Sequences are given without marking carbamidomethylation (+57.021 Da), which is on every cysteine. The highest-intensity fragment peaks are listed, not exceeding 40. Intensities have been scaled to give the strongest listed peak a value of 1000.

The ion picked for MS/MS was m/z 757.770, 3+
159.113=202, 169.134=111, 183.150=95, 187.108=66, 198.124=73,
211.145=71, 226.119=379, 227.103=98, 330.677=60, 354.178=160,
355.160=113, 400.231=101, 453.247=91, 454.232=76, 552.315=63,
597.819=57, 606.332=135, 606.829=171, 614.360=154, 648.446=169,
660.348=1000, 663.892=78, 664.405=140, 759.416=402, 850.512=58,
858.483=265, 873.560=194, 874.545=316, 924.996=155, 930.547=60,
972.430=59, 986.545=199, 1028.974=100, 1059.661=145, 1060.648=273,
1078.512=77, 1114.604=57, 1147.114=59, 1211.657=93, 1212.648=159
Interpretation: SVPQ[Deamidated]PKVLPIPQQVVPYPQR - fairly high
Molecular formula: C106H171N27O28
Backbone bonds with an ion: 9 of 19
Protein match: Beta-casein (CSN2, P05814)
Species: Homo sapiens
Residues whose order the peaks leave open: S1-V2, P3-L8, P9-I10, P16-Y17, P18-R20
Annotated peaks:
  400.231 y3
  660.348 y5
  330.677 y5^2
  759.416 y6
  858.483 y7
  986.545 y8
  1114.604 y9
  1211.657 y10
  606.332 y10^2
  187.108 b2
  850.512 b8
  1060.648 b10
  597.819 y10-NH3^2
  159.113 a2
  183.150 internal LP-CO
  198.124 internal PQ-CO
  211.145 internal LP
  226.119 internal PQ
  227.103 internal PQ[Deamidated]
  354.178 internal PQQ
  453.247 internal PQQV
  552.315 internal PQQVV
  648.446 internal PKVLPI
  664.405 internal PQ[Deamidated]PKVL
  606.829 y10^2 M+1

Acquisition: Organism(s): Homo sapiens. The sample: material: breast milk. The fragmentation method was HCD.